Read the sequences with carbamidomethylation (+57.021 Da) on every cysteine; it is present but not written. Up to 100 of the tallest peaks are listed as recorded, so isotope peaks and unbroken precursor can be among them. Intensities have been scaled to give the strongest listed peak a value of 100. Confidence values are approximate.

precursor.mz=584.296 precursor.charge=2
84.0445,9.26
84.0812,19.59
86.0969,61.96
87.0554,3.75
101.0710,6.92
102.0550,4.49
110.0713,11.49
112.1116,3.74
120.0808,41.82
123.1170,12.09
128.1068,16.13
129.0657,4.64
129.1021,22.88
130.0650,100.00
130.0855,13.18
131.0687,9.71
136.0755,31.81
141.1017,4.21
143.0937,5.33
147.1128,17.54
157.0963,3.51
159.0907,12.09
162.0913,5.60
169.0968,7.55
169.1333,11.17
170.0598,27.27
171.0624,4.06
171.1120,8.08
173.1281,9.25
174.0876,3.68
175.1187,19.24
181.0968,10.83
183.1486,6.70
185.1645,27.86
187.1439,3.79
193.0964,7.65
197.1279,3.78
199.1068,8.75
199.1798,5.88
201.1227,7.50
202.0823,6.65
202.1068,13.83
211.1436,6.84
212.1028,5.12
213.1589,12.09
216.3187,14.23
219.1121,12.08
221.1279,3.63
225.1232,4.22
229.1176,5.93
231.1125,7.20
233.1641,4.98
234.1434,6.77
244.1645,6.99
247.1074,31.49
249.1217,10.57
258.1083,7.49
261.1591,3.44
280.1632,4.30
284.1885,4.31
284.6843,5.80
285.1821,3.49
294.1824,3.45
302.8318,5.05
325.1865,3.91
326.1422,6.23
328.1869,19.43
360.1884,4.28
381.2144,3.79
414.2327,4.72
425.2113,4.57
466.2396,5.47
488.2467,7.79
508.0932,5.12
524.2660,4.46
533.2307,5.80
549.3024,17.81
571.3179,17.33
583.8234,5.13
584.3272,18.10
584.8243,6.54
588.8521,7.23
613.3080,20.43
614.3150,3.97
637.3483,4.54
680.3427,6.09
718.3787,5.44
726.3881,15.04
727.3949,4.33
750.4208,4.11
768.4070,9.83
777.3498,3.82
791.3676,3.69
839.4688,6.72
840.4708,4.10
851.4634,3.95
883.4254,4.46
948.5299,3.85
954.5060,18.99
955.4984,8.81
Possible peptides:
1) [Delta:H(2)C(2)]-YGIQMPAFSK (confidence 70%)
Fragment ions: 84.0445 -> immonium Q-NH3, 84.0812 -> immonium K-NH3, 86.0969 -> immonium L/I, 101.0710 -> immonium Q, 120.0808 -> immonium F, 129.1021 -> y1-H2O, 130.0855 -> y1-NH3, 136.0755 -> immonium Y, 147.1128 -> y1, 162.0913 -> a1, 219.1121 -> a2, 234.1434 -> y2, 247.1074 -> b2, 360.1884 -> b3, 381.2144 -> y3, 488.2467 -> b4, 549.3024 -> y5, 680.3427 -> y6, 791.3676 -> y7-NH3

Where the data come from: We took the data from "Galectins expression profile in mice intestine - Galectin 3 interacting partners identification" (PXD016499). The sample is from Mus musculus. The sample: strain: C57BL/6; material: jejunum enterocytes. Enzymatic digestion was performed using trypsin. For these spectra the fragmentation method was HCD.